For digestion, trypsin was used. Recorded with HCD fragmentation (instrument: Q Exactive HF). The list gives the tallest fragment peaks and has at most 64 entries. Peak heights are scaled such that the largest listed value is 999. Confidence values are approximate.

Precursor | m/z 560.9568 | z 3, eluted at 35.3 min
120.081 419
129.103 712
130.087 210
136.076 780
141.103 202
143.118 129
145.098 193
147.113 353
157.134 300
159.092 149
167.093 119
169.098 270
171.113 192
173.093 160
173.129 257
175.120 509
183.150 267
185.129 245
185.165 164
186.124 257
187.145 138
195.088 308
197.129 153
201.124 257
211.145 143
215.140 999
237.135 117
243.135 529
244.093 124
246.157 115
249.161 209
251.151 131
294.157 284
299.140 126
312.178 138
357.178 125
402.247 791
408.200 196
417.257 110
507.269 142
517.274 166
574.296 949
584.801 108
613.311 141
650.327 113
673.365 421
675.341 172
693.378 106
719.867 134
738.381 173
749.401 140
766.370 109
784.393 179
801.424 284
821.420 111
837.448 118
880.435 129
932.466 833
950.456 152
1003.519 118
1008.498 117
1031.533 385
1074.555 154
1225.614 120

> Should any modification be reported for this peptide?
Nope.

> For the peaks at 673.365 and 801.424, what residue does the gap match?
The observed gap, 128.059, agrees with the residue mass of glutamine (Q), 128.059.

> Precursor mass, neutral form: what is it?
That works out to 1679.849 Da: (m/z − 1.00728) × 3.

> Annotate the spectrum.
[(175.120, "y1 +R"), (246.157, "y2 +A"), (402.247, "y4 +GV"), (517.274, "y5 +D"), (574.296, "y6 +G"), (673.365, "y7 +V"), (801.424, "y8 +Q"), (932.466, "y9 +M"), (1031.533, "y10 +V"), (584.801, "y11++ +H"), (1225.614, "y12 +G"), (613.311, "y12++"), (719.867, "y14++ +NV"), (784.393, "y15++ +E"), (243.135, "b2 +LE"), (357.178, "b3 +N"), (650.327, "b6 +VGH"), (749.401, "b7 +V"), (880.435, "b8 +M"), (1008.498, "b9 +Q"), (507.269, "y10-H2O++"), (215.140, "a2"), (143.118, "internal VA-CO"), (167.093, "internal GH-CO"), (171.113, "internal VA"), (195.088, "internal GH"), (237.135, "internal HV"), (244.093, "internal EN"), (294.157, "internal VGH"), (408.200, "internal NVGH")]

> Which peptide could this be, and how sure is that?
LENVGHVMQVGDGVAR
Estimated probability: 99%

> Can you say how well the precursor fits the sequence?
The mass error is +4.3 ppm, as the calculated m/z is 560.9544.

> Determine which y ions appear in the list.
y1, y2, y4, y5, y6, y7, y8, y9, y10, y11, y12, y14 and y15.

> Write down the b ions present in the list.
b2, b3, b6, b7, b8 and b9.